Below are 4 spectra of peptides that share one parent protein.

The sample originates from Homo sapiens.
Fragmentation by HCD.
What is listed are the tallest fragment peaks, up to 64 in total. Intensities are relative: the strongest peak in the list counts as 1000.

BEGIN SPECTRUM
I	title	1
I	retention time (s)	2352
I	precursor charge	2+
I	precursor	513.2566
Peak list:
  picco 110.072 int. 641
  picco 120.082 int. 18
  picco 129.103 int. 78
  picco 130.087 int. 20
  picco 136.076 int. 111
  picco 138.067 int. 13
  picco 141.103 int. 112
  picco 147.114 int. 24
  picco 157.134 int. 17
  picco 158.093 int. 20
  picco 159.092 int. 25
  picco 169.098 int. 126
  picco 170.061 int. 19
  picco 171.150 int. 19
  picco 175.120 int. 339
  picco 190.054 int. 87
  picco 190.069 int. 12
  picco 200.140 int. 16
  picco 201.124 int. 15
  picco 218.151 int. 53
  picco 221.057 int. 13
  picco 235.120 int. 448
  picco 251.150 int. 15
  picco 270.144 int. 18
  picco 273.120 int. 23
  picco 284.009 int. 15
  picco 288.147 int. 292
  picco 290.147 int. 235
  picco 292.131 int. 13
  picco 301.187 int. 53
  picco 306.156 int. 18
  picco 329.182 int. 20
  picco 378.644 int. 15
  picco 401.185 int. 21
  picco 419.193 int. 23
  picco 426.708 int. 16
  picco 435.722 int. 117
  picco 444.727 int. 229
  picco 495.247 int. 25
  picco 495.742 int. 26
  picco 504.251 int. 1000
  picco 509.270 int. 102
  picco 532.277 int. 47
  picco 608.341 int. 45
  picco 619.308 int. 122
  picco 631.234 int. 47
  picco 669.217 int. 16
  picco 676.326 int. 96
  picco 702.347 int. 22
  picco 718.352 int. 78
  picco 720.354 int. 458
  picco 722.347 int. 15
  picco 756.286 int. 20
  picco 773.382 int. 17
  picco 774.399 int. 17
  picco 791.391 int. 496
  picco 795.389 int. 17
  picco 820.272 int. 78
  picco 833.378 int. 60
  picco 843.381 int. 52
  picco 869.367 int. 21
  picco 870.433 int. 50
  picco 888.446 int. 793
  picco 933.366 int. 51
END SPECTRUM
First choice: HPATSLEDR
ID confidence: firm, 99%
What each peak is: imm(H) 110.072 | int PA-CO 141.103 | y1-NH3 158.093 | int PA 169.098 | y1 175.120 | int SL 201.124 | b2 235.120 | int PAT 270.144 | y2-NH3 273.120 | b3-H2O 288.147 | y2 290.147 | b3 306.156 | y3 419.193 | y8-H2O^2 435.722 | y8^2 444.727 | precursor-H2O^2 504.251 | y4 532.277 | y5 619.308 | y6-H2O 702.347 | b7-H2O 718.352 | y6 720.354 | y7-H2O 773.382 | y7 791.391 | b8-H2O 833.378 | y8-H2O 870.433 | y8 888.446

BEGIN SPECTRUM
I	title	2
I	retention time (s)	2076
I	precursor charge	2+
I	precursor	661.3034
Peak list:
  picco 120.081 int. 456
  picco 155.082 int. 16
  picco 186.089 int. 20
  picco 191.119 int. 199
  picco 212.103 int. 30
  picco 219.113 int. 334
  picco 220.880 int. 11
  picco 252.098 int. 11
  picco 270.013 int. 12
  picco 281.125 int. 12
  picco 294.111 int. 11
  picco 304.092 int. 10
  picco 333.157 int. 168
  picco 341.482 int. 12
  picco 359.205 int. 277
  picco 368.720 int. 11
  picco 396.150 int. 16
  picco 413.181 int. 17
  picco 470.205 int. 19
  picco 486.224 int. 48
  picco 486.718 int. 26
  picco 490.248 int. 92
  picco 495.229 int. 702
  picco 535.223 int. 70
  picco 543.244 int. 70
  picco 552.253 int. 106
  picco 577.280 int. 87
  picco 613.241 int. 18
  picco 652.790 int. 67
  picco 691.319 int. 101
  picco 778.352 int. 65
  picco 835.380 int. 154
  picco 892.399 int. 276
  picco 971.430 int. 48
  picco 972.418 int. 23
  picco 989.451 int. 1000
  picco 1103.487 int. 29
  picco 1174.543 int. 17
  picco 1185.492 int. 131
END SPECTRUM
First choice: FANPGGSNSMPSR
ID confidence: firm, 99%
What each peak is: imm(F) 120.081 | int PG 155.082 | int AN 186.089 | a2 191.119 | int NP 212.103 | b2 219.113 | b3 333.157 | y3 359.205 | b4-NH3 413.181 | b5-NH3 470.205 | y10-H2O^2 486.224 | y10-NH3^2 486.718 | y4 490.248 | y10^2 495.229 | y11-H2O^2 543.244 | y11^2 552.253 | y5 577.280 | precursor-NH3^2 652.790 | y6 691.319 | y7 778.352 | y8 835.380 | y9 892.399 | y10-H2O 971.430 | y10-NH3 972.418 | y10 989.451 | y11 1103.487 | y12 1174.543

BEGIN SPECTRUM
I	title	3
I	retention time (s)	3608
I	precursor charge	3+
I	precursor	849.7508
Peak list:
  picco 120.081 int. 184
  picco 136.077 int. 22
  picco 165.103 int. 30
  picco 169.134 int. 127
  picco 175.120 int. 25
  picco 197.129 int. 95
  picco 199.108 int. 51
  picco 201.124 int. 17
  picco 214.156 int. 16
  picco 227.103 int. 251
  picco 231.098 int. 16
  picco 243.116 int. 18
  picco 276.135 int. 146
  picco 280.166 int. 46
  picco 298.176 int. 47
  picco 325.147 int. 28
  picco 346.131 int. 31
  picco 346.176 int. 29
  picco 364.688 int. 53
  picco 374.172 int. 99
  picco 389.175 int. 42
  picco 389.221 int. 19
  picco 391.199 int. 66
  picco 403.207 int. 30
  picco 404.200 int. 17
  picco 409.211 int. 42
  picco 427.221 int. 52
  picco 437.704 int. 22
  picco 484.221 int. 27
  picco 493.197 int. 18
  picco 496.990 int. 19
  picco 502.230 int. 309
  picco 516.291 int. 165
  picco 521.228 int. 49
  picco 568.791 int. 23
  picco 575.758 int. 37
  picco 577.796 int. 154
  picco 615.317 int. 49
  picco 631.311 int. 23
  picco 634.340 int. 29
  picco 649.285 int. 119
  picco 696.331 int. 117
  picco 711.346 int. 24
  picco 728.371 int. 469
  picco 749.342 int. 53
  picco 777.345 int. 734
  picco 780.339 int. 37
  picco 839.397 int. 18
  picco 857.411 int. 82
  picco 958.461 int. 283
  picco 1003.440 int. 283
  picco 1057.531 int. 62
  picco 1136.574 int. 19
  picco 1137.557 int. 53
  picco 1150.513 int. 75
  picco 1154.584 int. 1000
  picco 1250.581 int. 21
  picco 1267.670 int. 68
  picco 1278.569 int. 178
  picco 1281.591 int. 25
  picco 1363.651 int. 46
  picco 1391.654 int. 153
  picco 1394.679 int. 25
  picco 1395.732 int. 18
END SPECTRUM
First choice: MLMFQQPEFQLPVTEPDINNR
ID confidence: firm, 99%
What each peak is: imm(F) 120.081 | int PV-CO 169.134 | y1 175.120 | int PV 197.129 | int PE-CO 199.108 | int VT 201.124 | int PE 227.103 | int TE 231.098 | int FQ 276.135 | int PVT-H2O 280.166 | int PVT 298.176 | y6^2 364.688 | int PEF 374.172 | int FQL 389.221 | y3 403.207 | int PVTE 427.221 | int QPEF 502.230 | y4 516.291 | y10-H2O^2 568.791 | y10^2 577.796 | int PEFQL 615.317 | y11^2 634.340 | y6-NH3 711.346 | y6 728.371 | y7-H2O 839.397 | y7 857.411 | y8 958.461 | y9 1057.531 | y10-H2O 1136.574 | y10-NH3 1137.557 | y10 1154.584 | y11 1267.670 | y12 1395.732

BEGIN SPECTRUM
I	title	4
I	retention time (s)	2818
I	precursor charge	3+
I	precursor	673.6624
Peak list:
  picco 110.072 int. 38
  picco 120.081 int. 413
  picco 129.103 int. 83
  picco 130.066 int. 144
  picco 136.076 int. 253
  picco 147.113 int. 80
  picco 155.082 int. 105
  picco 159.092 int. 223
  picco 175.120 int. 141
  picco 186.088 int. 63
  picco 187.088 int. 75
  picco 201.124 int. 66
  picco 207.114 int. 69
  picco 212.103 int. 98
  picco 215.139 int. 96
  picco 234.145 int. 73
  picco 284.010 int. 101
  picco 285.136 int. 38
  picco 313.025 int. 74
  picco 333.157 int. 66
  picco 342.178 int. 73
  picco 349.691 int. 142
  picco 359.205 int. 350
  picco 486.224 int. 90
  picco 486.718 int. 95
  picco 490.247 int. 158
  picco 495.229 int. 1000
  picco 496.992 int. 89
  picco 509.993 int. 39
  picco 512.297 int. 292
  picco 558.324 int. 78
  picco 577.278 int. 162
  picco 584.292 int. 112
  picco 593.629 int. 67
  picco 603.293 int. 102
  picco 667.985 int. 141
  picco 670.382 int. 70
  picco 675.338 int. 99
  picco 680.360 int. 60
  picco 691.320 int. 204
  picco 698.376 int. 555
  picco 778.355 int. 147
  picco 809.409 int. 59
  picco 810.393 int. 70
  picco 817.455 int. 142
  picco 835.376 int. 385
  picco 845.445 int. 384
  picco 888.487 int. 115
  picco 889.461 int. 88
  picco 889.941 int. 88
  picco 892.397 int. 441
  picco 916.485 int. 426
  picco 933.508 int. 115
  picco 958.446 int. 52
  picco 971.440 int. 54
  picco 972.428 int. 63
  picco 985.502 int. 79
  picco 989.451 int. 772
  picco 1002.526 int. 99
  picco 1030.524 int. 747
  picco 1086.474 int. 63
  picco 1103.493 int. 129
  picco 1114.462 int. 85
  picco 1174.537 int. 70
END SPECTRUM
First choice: RQNLWFANPGGSNSMPSR
ID confidence: firm, 99%
What each peak is: imm(F) 120.081 | int PG 155.082 | imm(W) 159.092 | y1 175.120 | int AN 186.088 | int NP 212.103 | int FAN 333.157 | y3-NH3 342.178 | b5^2 349.691 | y3 359.205 | y10-H2O^2 486.224 | y10-NH3^2 486.718 | y4 490.247 | y10^2 495.229 | b4 512.297 | y5 577.278 | b10-NH3^2 584.292 | precursor-NH3^3 667.985 | a5 670.382 | b5-H2O 680.360 | y6 691.320 | b5 698.376 | y7 778.355 | a6 817.455 | y8 835.376 | b6 845.445 | a7 888.487 | y9 892.397 | b7 916.485 | y10-H2O 971.440 | y10-NH3 972.428 | y10 989.451 | a8 1002.526 | b8 1030.524 | y11-NH3 1086.474 | y11 1103.493 | y12 1174.537

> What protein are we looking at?
Protein Smaug homolog 1 (SAMD4A, Q9UPU9).

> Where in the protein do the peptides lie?
HPATSLEDR (132-140), RQNLWFANPGGSNSMPSR (638-655), FANPGGSNSMPSR (643-655), MLMFQQPEFQLPVTEPDINNR (675-695).

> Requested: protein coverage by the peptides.
Covered residues: 48/718 (7%).